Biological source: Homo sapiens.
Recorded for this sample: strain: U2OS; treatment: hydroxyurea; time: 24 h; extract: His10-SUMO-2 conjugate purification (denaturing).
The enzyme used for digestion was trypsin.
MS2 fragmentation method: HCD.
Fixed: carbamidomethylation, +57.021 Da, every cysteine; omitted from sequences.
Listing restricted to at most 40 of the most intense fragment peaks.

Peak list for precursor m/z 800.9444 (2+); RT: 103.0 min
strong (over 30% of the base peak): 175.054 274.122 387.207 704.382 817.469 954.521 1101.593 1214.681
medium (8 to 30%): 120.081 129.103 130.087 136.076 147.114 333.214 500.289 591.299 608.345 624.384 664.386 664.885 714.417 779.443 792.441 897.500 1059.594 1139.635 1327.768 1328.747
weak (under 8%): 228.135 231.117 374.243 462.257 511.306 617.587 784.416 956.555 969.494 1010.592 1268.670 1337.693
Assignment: (carb)-MVLLFHLIEESVK, probability 0.99
Calculated monoisotopic mass: 1599.8695 Da | Share of listed intensity explained: 80% | Bond coverage: 11 of 12 | Source protein: Helicase ARIP4 (RAD54L2, Q9Y4B4) | Position in protein: 723-735 | Measured neutral mass: 1599.874 Da | Residues whose order the peaks leave open: S11-V12
Ion assignments:
  120.081 imm. F
  129.103 y1-H2O
  130.087 y1-NH3
  147.114 y1
  175.054 b1
  274.122 b2
  333.214 y3
  374.243 int(LLF)
  387.207 b3
  462.257 y4
  500.289 b4
  511.306 int(LLFH)
  591.299 y5
  664.386 y11²⁺
  704.382 y6
  784.416 b6
  817.469 y7
  897.500 b7
  954.521 y8
  1010.592 b8
  1101.593 y9
  1139.635 b9
  1214.681 y10
  1268.670 b10
  1327.768 y11
  1337.693 b11-H2O